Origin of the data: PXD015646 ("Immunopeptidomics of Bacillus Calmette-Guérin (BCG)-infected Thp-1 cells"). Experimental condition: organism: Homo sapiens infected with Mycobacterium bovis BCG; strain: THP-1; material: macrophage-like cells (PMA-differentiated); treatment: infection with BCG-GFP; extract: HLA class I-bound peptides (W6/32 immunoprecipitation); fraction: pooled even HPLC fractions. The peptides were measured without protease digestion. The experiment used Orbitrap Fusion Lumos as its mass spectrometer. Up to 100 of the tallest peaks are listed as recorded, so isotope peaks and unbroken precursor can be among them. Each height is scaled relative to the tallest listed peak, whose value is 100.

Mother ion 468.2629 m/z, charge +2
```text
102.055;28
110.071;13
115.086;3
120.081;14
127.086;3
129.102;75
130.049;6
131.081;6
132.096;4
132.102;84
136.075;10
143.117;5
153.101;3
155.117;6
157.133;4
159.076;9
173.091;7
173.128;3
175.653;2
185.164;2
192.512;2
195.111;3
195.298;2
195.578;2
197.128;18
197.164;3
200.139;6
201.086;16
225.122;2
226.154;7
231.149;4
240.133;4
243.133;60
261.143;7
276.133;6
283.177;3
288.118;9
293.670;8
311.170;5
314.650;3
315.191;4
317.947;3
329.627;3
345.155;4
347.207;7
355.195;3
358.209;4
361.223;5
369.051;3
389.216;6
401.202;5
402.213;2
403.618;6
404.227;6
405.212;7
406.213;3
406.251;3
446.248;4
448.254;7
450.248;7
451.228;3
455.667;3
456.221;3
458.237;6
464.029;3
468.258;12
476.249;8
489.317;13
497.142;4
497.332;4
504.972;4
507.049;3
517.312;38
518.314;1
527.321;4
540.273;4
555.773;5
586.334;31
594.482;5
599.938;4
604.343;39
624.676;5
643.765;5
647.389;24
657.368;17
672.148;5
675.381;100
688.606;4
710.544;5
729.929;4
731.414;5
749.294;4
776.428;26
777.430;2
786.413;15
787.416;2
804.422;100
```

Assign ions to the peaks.
132.102,y1
261.143,y2
200.139,b2
347.207,b3
404.227,b4
517.312,b5
604.343,b6
675.381,b7
804.422,b8
243.133,y2-H2O
401.202,y4-H2O
586.334,b6-H2O
293.670,b6-H2O²⁺
657.368,b7-H2O
786.413,b8-H2O
489.317,a5
647.389,a7
776.428,a8
131.081,internal SA-CO
159.076,internal SA
173.091,internal AE-CO
201.086,internal AE
276.133,internal AFG
288.118,internal SAE
389.216,internal AFGL
405.212,internal FGLS
102.055,Imm-E
120.081,Imm-F
406.213,internal FGLS iso1
518.314,b5 iso1
777.430,a8 iso1
787.416,b8-H2O iso1

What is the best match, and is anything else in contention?
KAFGLSAEL (very high)

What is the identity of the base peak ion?
It is b7 at m/z 675.381: the first 7 residues (KAFGLSA), charge 1+.